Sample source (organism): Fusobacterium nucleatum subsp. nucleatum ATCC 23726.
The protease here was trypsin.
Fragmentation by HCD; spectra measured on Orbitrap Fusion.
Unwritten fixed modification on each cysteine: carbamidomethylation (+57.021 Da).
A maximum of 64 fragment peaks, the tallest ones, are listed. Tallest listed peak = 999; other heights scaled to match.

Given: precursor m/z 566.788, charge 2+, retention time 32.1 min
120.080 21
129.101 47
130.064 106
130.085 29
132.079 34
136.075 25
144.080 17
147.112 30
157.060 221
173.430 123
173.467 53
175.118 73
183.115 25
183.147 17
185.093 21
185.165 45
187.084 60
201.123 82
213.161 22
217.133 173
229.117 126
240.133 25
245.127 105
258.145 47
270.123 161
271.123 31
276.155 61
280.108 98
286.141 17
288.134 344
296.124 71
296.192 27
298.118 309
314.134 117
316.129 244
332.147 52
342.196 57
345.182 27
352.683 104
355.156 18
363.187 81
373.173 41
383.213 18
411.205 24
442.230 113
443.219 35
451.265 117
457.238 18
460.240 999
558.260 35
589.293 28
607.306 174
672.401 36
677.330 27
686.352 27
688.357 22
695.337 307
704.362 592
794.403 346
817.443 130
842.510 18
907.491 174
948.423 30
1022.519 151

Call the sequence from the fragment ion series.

The uncharged mass of the precursor at m/z 566.788 (2+) is 1131.561 Da.

The y ladder begins at 19.018 (water plus a proton) and is read from the C-terminus:
y1 147.112: +128.094 = K
y2 276.155: +129.043 = E
y3 363.187: +87.032 = S
y4 460.240: +97.053 = P
y5 607.306: +147.066 = F
y6 704.362: +97.056 = P
y7 817.443: +113.081 = L/I
What remains between the final y ion and the whole peptide (MH+)? 315.13 = a gap that fits E + W (order open)

That gives (315.13 Da)LPFPSEK; these steps do not settle the rest. Each L may be isoleucine.

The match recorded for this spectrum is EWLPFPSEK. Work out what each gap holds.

315.13: EW, 315.122 by calculation
The whole peptide comes to 1131.560 Da, against 1131.561 measured.

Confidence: almost certain, 99%
Assignments:
120.080,imm F
129.101,y1-H2O
130.085,y1-NH3
147.112,y1
185.093,int. PS
217.133,int. PF-CO
245.127,int. PF
258.145,y2-H2O
276.155,y2
288.134,a2
296.124,int. PSE-H2O
298.118,b2-H2O
314.134,int. PSE
316.129,b2
352.683,y6++
363.187,y3
411.205,b3-H2O
442.230,y4-H2O
460.240,y4
589.293,y5-H2O
607.306,y5
686.352,y6-H2O
704.362,y6
817.443,y7